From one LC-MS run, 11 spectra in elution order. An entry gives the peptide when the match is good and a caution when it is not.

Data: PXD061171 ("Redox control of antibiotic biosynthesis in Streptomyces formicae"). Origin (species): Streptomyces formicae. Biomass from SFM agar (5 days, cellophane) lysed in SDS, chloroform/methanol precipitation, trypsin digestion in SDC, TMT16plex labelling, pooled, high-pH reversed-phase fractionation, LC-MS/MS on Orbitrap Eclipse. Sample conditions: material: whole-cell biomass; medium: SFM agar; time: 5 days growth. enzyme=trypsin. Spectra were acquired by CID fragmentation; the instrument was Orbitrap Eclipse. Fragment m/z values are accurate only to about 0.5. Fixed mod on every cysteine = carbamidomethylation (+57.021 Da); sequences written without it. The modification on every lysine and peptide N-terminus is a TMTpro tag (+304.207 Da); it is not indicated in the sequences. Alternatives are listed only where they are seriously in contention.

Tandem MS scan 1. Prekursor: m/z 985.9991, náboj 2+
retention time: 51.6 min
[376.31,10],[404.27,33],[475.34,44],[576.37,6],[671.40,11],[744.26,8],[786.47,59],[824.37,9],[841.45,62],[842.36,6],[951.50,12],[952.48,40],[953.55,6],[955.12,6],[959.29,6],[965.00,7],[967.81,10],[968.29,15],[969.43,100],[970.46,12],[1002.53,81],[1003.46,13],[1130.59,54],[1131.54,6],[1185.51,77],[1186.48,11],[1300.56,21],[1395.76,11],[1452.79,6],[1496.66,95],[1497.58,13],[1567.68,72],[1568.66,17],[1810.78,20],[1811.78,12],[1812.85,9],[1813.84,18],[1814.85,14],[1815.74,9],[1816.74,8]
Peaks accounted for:
376.31 a1
404.27 b1
475.34 b2
576.37 y5
671.40 b4
744.26 y7
786.47 b5
824.37 y8-NH3
841.45 y8
842.36 y8+i
951.50 y9-H2O
969.43 y9
970.46 y9+i
1002.53 b7
1003.46 b7+i
1130.59 b8
1131.54 b8+i
1185.51 y11
1186.48 y11+i
1300.56 y12
1395.76 b11
1452.79 b12
1496.66 y14
1497.58 y14+i
1567.68 y15
1568.66 y15+i
Proposed peptides:
1) VAPVDTDQPPAGPSCR | 0.99
Calculated monoisotopic mass: 1969.9852 Da
Explained intensity: 83%
Protein: Xanthine dehydrogenase, molybdenum binding subunit (KY5_3098c, A0A291Q9C1)
Neutral mass: 1969.984 Da
Residues whose order the peaks leave open: P3-V4, T6-D7, P10-A11, P13-R16

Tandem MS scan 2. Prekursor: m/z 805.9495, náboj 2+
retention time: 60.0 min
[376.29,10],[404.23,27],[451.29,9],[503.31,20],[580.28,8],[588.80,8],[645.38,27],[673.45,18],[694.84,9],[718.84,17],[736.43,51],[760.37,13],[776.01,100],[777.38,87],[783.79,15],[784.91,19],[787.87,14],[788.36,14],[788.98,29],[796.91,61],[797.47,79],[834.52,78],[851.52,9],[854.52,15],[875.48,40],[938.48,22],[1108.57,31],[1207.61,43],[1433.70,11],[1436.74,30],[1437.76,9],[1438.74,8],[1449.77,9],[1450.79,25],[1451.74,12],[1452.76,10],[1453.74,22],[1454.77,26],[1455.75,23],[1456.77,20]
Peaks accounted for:
588.80 b8(2+)
645.38 b3-NH3
718.84 b10(2+)
760.37 b4-NH3
777.38 b4
796.91 prec-H2O(2+)
834.52 y7
1436.74 b10
1437.76 b10+i
Proposed peptides:
1) SRNDQVATLFR | 0.90
Calculated monoisotopic mass: 1609.8861 Da
Explained intensity: 31%
Protein: Argininosuccinate lyase (argH, A0A291Q4E4)
Neutral mass: 1609.884 Da
Residues whose order the peaks leave open: S1-D4, Q5-T8, L9-F10

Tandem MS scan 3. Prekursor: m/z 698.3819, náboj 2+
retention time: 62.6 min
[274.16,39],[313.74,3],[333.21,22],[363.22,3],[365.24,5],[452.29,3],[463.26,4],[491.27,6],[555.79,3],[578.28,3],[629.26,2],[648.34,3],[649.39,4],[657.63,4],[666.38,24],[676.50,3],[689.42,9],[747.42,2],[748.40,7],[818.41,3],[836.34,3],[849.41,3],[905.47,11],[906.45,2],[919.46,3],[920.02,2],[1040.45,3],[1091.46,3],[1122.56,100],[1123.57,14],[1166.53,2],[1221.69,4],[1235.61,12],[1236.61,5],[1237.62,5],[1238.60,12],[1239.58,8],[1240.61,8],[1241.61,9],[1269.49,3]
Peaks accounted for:
274.16 y2
463.26 a1
491.27 b1
578.28 b2
648.34 y6
649.39 b3
689.42 prec-H2O(2+)
747.42 y7
748.40 b4
818.41 y8
849.41 b5
905.47 y9
906.45 y9+i
919.46 b6-NH3
1122.56 b8
1123.57 b8+i
1221.69 b9
Proposed peptides:
1) WSAVTSADVR | 0.99
Calculated monoisotopic mass: 1394.7479 Da
Explained intensity: 60%
Protein: Helicase-like (KY5_6034, A0A291QHH6)
Neutral mass: 1394.749 Da
Residues whose order the peaks leave open: S6-D8

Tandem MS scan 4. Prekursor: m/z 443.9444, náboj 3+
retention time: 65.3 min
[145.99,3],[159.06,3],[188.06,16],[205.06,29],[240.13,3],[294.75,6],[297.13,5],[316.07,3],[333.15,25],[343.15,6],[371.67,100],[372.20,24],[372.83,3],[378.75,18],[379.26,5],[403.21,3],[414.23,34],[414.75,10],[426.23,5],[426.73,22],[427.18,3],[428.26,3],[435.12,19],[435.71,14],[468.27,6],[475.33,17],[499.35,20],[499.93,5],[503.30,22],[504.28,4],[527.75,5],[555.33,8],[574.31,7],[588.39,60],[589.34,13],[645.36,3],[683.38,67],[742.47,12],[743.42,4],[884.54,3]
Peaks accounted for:
316.07 y3-NH3
333.15 y3
371.67 y8(2+)
378.75 b5(2+)
414.23 b6(2+)
475.33 b2
499.35 b8(2+)
503.30 y5
504.28 y5+i
527.75 b9(2+)
574.31 y6
588.39 b3
589.34 b3+i
645.36 y7
742.47 y8
743.42 y8+i
884.54 b7
Proposed peptides:
1) AVIPAAGLGTR | 0.99
Calculated monoisotopic mass: 1328.8101 Da
Explained intensity: 57%
Neutral mass: 1328.811 Da
Residues whose order the peaks leave open: A1-V2, T10-R11

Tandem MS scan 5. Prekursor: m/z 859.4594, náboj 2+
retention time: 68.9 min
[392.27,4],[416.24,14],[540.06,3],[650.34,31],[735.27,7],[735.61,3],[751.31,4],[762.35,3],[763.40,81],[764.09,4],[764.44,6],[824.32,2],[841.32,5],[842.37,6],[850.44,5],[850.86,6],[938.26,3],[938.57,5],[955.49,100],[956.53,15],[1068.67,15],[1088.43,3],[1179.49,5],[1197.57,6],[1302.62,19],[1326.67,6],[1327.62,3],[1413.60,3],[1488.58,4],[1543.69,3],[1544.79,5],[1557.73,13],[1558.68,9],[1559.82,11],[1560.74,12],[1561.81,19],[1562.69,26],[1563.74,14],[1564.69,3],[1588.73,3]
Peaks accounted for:
392.27 b1
416.24 y3
650.34 b3
735.27 a4
763.40 b4
841.32 y7-NH3
842.37 b5-H2O
850.44 prec-H2O(2+)
938.57 y8-NH3
955.49 y8
956.53 y8+i
1068.67 y9
1088.43 b7
1179.49 y10-H2O
1197.57 y10
1302.62 b9
1326.67 y11
1327.62 y11+i
1413.60 b10-NH3
1543.69 b11
Proposed peptides:
1) SEEIPPMVDQIR | 0.99
Calculated monoisotopic mass: 1716.9041 Da
Explained intensity: 69%
Neutral mass: 1716.904 Da
Residues whose order the peaks leave open: P5-M7, V8-D9, Q10-I11

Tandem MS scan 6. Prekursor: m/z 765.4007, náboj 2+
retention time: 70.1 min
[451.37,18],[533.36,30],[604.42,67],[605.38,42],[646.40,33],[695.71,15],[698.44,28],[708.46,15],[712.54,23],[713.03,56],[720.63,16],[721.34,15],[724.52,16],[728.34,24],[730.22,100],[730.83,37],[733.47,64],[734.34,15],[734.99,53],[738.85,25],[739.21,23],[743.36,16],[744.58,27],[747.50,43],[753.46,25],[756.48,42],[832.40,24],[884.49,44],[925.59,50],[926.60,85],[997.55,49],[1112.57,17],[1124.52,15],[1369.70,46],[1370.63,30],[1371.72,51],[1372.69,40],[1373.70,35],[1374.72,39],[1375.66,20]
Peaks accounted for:
533.36 y5
646.40 y6
698.44 b3
756.48 prec-H2O(2+)
832.40 y8
884.49 b5
997.55 b6
1124.52 y10
Proposed peptides:
1) TYEGEIPGFGR | 0.90
Calculated monoisotopic mass: 1528.7846 Da
Explained intensity: 19%
Protein: anthranilate synthase (KY5_2100, A0A291Q6E5)
Neutral mass: 1528.787 Da
Residues whose order the peaks leave open: Y2-E3, G4-E5, P7-R11

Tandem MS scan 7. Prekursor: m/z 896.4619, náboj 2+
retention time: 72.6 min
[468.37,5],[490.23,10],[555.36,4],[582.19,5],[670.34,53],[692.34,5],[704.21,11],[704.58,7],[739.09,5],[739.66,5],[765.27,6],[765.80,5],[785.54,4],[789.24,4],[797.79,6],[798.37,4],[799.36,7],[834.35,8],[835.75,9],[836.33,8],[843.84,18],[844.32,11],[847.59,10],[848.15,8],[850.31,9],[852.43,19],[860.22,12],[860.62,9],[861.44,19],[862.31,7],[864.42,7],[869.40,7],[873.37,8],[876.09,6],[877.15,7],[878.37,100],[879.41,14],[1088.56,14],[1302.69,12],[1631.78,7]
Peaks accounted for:
490.23 y3
704.21 y5 or b5
785.54 b6-H2O
873.37 y7-NH3
1088.56 y9 or b9
1302.69 b11
Proposed peptides:
1) GEGGVVVADVDWER | 0.60
Neutral mass: 1790.909 Da

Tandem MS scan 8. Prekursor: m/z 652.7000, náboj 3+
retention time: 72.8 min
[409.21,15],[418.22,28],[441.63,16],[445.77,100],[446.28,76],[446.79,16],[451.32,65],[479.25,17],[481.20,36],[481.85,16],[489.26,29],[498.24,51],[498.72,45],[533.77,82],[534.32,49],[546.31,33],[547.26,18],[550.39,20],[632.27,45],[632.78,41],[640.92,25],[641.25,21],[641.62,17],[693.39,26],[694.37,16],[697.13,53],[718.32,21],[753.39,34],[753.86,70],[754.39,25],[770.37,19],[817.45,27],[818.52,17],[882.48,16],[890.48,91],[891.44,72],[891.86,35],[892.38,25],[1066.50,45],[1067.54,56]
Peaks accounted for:
441.63 b6(2+)
445.77 y5(2+)
451.32 y1
481.20 y6(2+)
489.26 b7-H2O(2+)
498.24 b7(2+)
533.77 b8(2+)
550.39 y2
753.86 b12(2+)
882.48 b6
890.48 y5
1066.50 b8
Proposed peptides:
1) AAACFGLAPDQVK | 0.90
Calculated monoisotopic mass: 1955.0796 Da
Explained intensity: 41%
Protein: Xanthine dehydrogenase, molybdenum binding subunit (KY5_3098c, A0A291Q9C1)
Neutral mass: 1955.078 Da
Residues whose order the peaks leave open: A1-G6, P9-Q11

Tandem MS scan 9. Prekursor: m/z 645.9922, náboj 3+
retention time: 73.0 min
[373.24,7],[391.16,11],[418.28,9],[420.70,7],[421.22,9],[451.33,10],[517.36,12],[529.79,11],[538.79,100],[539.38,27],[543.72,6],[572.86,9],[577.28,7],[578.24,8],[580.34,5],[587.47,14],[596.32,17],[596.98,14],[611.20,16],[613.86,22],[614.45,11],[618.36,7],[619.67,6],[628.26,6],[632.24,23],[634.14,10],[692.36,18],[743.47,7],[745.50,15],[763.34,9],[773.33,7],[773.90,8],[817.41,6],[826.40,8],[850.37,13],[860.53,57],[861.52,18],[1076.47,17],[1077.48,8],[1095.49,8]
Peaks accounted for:
391.16 y3
418.28 b1
517.36 b2
529.79 y9-H2O(2+)
538.79 y9(2+)
543.72 b7(2+)
577.28 y4
578.24 b8-H2O(2+)
587.47 b8(2+) or y10-H2O(2+)
596.32 y10(2+)
613.86 b9-H2O(2+)
618.36 a3
692.36 y5
745.50 b4
763.34 y6
773.33 b11(2+)
817.41 b12(2+)
850.37 y7
860.53 b5
861.52 b5+i
1076.47 y9
1077.48 y9+i
Proposed peptides:
1) LVEVDPESADWSER | 0.99
Calculated monoisotopic mass: 1934.9546 Da
Explained intensity: 67%
Protein: Malonyl CoA-acyl carrier protein transacylase (KY5_7335, A0A291QLL4)
Neutral mass: 1934.955 Da
Residues whose order the peaks leave open: E3-V4, P6-E7, E13-R14

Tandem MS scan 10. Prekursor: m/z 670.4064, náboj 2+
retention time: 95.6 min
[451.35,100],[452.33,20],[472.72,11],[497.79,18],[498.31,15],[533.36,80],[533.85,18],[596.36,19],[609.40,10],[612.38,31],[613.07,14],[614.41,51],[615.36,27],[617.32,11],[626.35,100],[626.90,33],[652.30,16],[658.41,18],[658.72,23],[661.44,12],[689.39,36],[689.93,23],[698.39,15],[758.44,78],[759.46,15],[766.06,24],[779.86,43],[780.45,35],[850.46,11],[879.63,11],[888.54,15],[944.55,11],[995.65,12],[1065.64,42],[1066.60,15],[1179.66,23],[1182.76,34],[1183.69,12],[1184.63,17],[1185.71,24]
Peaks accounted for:
661.44 prec-H2O(2+)
888.54 y8
995.65 b6
Proposed peptides:
1) FGPYLLLGR | 0.90
Calculated monoisotopic mass: 1338.7984 Da
Explained intensity: 4%
Protein: Putative serine/threonine protein kinase (KY5_2798c, A0A291Q8H0)
Neutral mass: 1338.798 Da
Residues whose order the peaks leave open: G2-L6, L7-R9

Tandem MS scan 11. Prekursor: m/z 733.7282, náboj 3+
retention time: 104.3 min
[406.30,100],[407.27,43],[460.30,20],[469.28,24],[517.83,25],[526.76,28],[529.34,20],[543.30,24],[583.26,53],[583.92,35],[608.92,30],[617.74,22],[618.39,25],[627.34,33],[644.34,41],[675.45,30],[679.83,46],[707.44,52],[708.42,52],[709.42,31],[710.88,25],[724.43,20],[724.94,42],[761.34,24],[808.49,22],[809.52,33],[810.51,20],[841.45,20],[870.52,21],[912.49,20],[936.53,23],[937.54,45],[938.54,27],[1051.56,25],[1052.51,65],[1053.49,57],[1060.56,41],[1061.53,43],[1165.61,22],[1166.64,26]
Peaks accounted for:
460.30 y4
543.30 b9-H2O(2+)
608.92 b10(2+)
644.34 b11(2+)
679.83 b12(2+)
761.34 b13(2+)
841.45 y7
870.52 b15(2+)
912.49 y8
Proposed peptides:
1) ADGGLQVSAIAAYFADGLR | 0.90
Calculated monoisotopic mass: 2198.1656 Da
Explained intensity: 18%
Protein: VWFA domain-containing protein (KY5_2877c, A0A291Q8T5)
Neutral mass: 2198.163 Da
Residues whose order the peaks leave open: A1-I10, F14-A15, D16-R19